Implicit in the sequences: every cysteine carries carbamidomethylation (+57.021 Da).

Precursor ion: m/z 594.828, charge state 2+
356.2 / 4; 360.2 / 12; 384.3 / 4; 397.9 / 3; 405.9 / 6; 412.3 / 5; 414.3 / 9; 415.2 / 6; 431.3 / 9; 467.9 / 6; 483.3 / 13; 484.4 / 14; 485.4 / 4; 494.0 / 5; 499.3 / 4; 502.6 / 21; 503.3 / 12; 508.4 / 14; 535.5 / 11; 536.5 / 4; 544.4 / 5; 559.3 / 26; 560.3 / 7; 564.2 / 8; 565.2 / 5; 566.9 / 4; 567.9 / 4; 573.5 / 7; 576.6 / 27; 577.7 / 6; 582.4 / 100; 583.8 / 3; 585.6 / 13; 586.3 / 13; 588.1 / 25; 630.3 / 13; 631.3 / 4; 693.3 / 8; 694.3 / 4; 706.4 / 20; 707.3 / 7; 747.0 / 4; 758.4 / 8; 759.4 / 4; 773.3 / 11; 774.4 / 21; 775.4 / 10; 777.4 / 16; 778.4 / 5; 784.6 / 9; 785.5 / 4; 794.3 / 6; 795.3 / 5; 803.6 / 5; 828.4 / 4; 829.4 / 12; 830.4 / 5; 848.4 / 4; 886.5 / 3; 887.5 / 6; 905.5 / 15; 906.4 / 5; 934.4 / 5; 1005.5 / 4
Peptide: ALVGAAFGAAGQR 0.99
PTMs: none; Molecular formula: C52H85N17O15; Backbone bonds with an ion: 8 of 12; Protein: methylmalonate-semialdehyde dehydrogenase (CoA acylating) (KP509_19G023700, A0A8T2SKJ3); Residues: 325-337; Peptide ends: one end was not made by the enzyme
Matched peaks:
356.2 / 4 "n/a"; 360.2 / 12 "y3"; 384.3 / 4 "a5"; 397.9 / 3 "n/a"; 405.9 / 6 "n/a"; 412.3 / 5 "b5"; 414.3 / 9 "y4-NH3"; 415.2 / 6 "n/a"; 431.3 / 9 "y4"; 467.9 / 6 "n/a"; 483.3 / 13 "b6"; 484.4 / 14 "n/a"; 485.4 / 4 "n/a"; 494.0 / 5 "n/a"; 499.3 / 4 "n/a"; 502.6 / 21 "n/a"; 503.3 / 12 "n/a"; 508.4 / 14 "n/a"; 535.5 / 11 "n/a"; 536.5 / 4 "n/a"; 544.4 / 5 "n/a"; 559.3 / 26 "y6"; 560.3 / 7 "y6 M+1"; 564.2 / 8 "n/a"; 565.2 / 5 "n/a"; 566.9 / 4 "n/a"; 567.9 / 4 "n/a"; 573.5 / 7 "n/a"; 576.6 / 27 "n/a"; 577.7 / 6 "n/a"; 582.4 / 100 "n/a"; 583.8 / 3 "n/a"; 585.6 / 13 "n/a"; 586.3 / 13 "n/a"; 588.1 / 25 "n/a"; 630.3 / 13 "b7"; 631.3 / 4 "b7 M+1"; 693.3 / 8 "n/a"; 694.3 / 4 "n/a"; 706.4 / 20 "y7"; 707.3 / 7 "y7 M+1"; 747.0 / 4 "n/a"; 758.4 / 8 "b9"; 759.4 / 4 "n/a"; 773.3 / 11 "n/a"; 774.4 / 21 "n/a"; 775.4 / 10 "n/a"; 777.4 / 16 "y8"; 778.4 / 5 "y8 M+1"; 784.6 / 9 "n/a"; 785.5 / 4 "n/a"; 794.3 / 6 "n/a"; 795.3 / 5 "n/a"; 803.6 / 5 "n/a"; 828.4 / 4 "n/a"; 829.4 / 12 "b10"; 830.4 / 5 "n/a"; 848.4 / 4 "y9"; 886.5 / 3 "b11"; 887.5 / 6 "y10-H2O"; 905.5 / 15 "y10"; 906.4 / 5 "y10 M+1"; 934.4 / 5 "n/a"; 1005.5 / 4 "n/a"

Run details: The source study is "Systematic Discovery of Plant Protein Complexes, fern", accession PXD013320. The origin of the sample is Ceratopteris richardii. Conditions of this sample: run type: fraction series; material: frond extract; extract: native extract, size exclusion chromatography. Digestion: trypsin. The peptides were measured on Orbitrap Fusion. Fragment tolerance: 0.5 m/z.